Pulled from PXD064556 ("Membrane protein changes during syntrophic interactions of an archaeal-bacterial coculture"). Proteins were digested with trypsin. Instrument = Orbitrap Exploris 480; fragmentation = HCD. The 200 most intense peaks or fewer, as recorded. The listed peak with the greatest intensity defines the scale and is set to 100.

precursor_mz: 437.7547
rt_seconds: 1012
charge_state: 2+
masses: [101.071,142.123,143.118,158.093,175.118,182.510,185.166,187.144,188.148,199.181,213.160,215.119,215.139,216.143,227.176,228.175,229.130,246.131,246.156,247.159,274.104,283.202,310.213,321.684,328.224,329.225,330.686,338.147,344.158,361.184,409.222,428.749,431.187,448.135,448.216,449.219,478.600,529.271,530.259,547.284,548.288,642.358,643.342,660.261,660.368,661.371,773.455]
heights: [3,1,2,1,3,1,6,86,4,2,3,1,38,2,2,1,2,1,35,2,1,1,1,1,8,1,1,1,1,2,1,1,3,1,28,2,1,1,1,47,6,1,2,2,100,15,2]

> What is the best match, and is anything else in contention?
TLLVSDAR
How sure: very strong, 99%
Alternatives: none

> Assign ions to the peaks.
660.368 y6
187.144 a2
547.284 y5
215.139 b2
246.156 y2
448.216 y4
661.371 y6 iso1
328.224 b3
185.166 internal LV-CO
548.288 y5 iso1
188.148 a2 iso1
175.118 y1
431.187 y4-NH3
213.160 internal LV
199.181 internal LL-CO
449.219 y4 iso1
361.184 y3
643.342 y6-NH3
773.455 y7
229.130 y2-NH3
216.143 b2 iso1
227.176 internal LL
247.159 y2 iso1
428.749 precursor-H2O++
310.213 b3-H2O
344.158 y3-NH3
642.358 y6-H2O
158.093 y1-NH3
530.259 y5-NH3
529.271 y5-H2O
330.686 y6++
274.104 internal SDA
329.225 b3 iso1
321.684 y6-H2O++